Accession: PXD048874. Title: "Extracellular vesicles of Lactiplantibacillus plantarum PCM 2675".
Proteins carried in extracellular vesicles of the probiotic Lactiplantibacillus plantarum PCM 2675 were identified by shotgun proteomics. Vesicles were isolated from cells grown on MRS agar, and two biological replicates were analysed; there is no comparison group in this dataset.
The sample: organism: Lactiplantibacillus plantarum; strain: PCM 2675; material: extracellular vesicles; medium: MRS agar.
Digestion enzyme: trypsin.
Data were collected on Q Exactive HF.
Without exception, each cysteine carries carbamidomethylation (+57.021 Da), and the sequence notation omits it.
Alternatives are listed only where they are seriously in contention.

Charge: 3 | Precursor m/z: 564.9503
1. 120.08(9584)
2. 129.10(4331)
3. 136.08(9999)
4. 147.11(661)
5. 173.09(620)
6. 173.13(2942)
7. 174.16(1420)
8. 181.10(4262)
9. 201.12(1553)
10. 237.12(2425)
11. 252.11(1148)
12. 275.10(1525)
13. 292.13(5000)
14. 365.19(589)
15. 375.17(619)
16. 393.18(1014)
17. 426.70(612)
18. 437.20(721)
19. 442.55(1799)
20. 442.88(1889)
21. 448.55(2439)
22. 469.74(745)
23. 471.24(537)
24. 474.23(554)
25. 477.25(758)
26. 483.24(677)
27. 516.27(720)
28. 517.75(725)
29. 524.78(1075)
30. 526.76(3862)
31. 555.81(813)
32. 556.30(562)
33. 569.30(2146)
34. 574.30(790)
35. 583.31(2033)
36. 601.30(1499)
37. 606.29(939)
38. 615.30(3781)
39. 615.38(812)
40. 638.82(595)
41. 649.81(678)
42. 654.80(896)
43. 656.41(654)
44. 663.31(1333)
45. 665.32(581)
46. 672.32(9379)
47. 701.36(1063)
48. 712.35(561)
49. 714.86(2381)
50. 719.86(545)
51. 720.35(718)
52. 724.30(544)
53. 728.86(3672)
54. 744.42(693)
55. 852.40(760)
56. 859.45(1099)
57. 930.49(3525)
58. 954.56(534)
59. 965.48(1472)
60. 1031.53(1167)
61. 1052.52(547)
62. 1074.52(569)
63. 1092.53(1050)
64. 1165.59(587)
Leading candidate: YQTVKDANTAHNLFA
How sure: highly likely, 90%
Modified residues: none
Chemical formula: C75H113N21O24
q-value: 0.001
Peptide ends: one end was not made by the enzyme
Order not fixed by the main ion series: Y1-Q2, V4-A10, F14-A15
Identified fragments:
* 237.12 = y2+
* 701.36 = y13++
* 292.13 = b2+
* 393.18 = b3+
* 1092.53 = b10+
* 615.30 = b11++
* 672.32 = b12++
* 728.86 = b13++
* 275.10 = b2-NH3+
* 375.17 = b3-H2O+
* 474.23 = b4-H2O+
* 1074.52 = b10-H2O+
* 606.29 = b11-H2O++
* 663.31 = b12-H2O++
* 719.86 = b13-H2O++
* 720.35 = b13-NH3++
* 173.09 = TA internal
* 173.13 = TV-CO internal
* 201.12 = TV internal
* 252.11 = HN internal
* 365.19 = HNL internal
* 120.08 = immonium F
* 136.08 = immonium Y